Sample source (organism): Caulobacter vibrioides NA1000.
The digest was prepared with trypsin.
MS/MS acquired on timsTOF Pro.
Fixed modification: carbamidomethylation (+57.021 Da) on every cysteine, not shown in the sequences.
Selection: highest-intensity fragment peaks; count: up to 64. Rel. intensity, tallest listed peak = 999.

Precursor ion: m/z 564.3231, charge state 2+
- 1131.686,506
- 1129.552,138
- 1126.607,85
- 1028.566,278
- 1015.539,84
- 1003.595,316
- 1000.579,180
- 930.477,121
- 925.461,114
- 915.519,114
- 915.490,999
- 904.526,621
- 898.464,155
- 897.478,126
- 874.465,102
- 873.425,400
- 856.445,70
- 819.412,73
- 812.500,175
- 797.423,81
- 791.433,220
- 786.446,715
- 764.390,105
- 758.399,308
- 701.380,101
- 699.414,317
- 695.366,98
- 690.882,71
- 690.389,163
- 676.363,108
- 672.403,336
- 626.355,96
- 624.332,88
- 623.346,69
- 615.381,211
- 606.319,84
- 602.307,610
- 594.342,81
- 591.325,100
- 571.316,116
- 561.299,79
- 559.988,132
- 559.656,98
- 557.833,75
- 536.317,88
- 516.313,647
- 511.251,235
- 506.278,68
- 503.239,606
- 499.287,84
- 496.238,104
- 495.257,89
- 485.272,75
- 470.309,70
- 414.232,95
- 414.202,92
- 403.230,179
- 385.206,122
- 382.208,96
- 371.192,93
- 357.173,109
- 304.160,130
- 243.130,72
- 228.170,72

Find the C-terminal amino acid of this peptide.
Arginine, written R.

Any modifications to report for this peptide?
No, there is none to report.

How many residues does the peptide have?
Its length is 10 residues.

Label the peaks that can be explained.
| m/z | ion |
|---|---|
| 304.160 | y2 +ER |
| 403.230 | y3 +V |
| 516.313 | y4 +L |
| 615.381 | y5 +V |
| 672.403 | y6 +G |
| 786.446 | y7 +N |
| 915.490 | y8 +E |
| 1028.566 | y9 +L |
| 499.287 | y4-NH3 |
| 897.478 | y8-H2O |
| 898.464 | y8-NH3 |
| 506.278 | y9-NH3^2 |
| 495.257 | b5-H2O |
| 496.238 | b5-NH3 |

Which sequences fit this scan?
{"VLENGVLVER": "confident, 99%"}
Another precursor seems to contribute: AALDGVVPACR (2+), giving b4 371.192, y4 503.239, y5 602.307, y6 701.380, y7 758.399, y8 873.425